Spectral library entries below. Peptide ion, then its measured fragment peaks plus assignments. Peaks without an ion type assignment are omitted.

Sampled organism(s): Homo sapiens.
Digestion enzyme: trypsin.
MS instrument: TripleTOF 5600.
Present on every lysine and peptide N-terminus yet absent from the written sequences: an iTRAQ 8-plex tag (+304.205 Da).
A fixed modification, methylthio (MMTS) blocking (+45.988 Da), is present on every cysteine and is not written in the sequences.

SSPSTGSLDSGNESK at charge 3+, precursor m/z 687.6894
316.151 <209> <int SLD>
392.246 <309> <b(1)>
451.315 <979> <y(1)>
461.267 <470> <b(2)-H2O>
479.281 <721> <b(2)>
538.342 <1000> <y(2)>
649.334 <206> <y(10)++>
663.359 <222> <b(4)>
667.395 <582> <y(3)>
838.451 <412> <y(5)>
925.500 <119> <y(6)>
1021.555 <106> <b(8)>
1023.509 <258> <y(7)-NH3>
1040.507 <155> <y(7)>
1136.555 <155> <b(9)>
How sure: 99%

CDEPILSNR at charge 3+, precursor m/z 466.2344
102.057 <89> <imm E>
112.087 <64> <imm R-NH3>
158.089 <96> <y(1)-NH3>
175.118 <209> <y(1)>
272.134 <91> <y(2)-NH3>
305.212 <221> <whole tag>
359.168 <82> <y(3)-NH3>
376.196 <240> <y(3)>
454.213 <73> <b(1)>
489.278 <1000> <y(4)>
569.240 <536> <b(2)>
602.366 <277> <y(5)>
670.271 <79> <a(3)>
698.280 <478> <b(3)>
699.410 <208> <y(6)>
How sure: 99%

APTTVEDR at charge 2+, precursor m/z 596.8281
175.119 <951> <y(1)>
290.144 <321> <y(2)>
376.243 <665> <b(1)>
619.300 <74> <y(5)>
799.388 <113> <y(7)-H2O>
817.399 <1000> <y(7)>
1018.528 <148> <b(7)>
How sure: 98%

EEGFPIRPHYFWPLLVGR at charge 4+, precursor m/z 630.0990
136.075 <768> <imm Y>
158.095 <148> <y(1)-NH3>
159.094 <709> <imm W>
175.117 <266> <y(1)>
183.150 <369> <int PI-CO>
211.143 <266> <int PI>
232.141 <118> <y(2)>
444.293 <326> <y(4)>
557.382 <438> <y(5)>
563.301 <109> <b(2)>
620.315 <207> <b(3)>
654.338 <118> <b(13)+++>
654.429 <1000> <y(6)>
684.361 <118> <b(9)++>
739.395 <90> <a(4)>
767.391 <149> <b(4)>
840.513 <190> <y(7)>
987.579 <91> <y(8)>
1150.647 <59> <y(9)>
How sure: 99%

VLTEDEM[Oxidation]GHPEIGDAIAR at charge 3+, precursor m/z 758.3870
110.072 <565> <imm H>
175.118 <353> <y(1)>
227.100 <330> <int PE>
305.210 <188> <whole tag>
404.275 <765> <b(1)>
430.272 <594> <y(4)>
517.372 <165> <b(2)>
602.327 <173> <y(6)>
715.414 <622> <y(7)>
737.053 <188> <precursor-CH4SO+++>
747.457 <71> <b(4)>
844.456 <126> <y(8)>
862.467 <143> <b(5)>
941.501 <1000> <y(9)>
991.509 <213> <b(6)>
1078.577 <94> <y(10)>
1195.573 <71> <b(8)>
How sure: 99%